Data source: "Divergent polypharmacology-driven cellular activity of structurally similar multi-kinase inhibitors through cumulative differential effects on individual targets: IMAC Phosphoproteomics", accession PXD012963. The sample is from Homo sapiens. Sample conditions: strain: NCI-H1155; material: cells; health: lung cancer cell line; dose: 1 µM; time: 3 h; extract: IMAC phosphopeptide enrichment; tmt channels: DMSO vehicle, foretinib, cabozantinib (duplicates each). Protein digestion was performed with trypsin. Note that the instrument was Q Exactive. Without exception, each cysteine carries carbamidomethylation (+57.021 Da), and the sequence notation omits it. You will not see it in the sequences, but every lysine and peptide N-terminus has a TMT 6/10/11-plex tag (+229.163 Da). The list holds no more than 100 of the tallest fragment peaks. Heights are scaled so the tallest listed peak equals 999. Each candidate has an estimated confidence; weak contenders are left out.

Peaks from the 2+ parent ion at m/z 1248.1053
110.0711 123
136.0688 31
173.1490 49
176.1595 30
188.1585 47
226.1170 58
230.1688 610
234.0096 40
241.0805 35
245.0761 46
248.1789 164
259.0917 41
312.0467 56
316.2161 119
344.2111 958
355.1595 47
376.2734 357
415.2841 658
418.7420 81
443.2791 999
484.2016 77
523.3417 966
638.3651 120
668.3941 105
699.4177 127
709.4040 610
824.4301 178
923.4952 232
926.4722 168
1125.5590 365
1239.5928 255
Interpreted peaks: 376.2734 (y1 +K); 523.3417 (y2 +F); 638.3651 (y3 +D); 709.4040 (y4 +A); 824.4301 (y5 +D); 923.4952 (y6 +V); 1125.5590 (y8 +SD); 344.2111 (b1 +N); 443.2791 (b2 +V); 668.3941 (b4 +PQ); 926.4722 (b6 +EE); 316.2161 (a1); 415.2841 (a2); 1239.5928 (precursor-NH3^2); 226.1170 (PQ internal); 241.0805 (EE-H2O internal); 245.0761 (ED internal); 259.0917 (EE internal); 355.1595 (PQE internal); 484.2016 (PQEE internal); 230.1688 (tag ion)
Top candidate: NVPQEESLEDSDVDADFK
Est. probability: 0.99
Next best: n/a
PTMs: only the fixed ones | Calculated monoisotopic mass: 2494.2117 Da | Mass error: -6.3 ppm | Backbone bonds with an ion: 11 of 17 | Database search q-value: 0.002 | Residues the ladder does not order: P3-Q4, S7-D10, S11-D12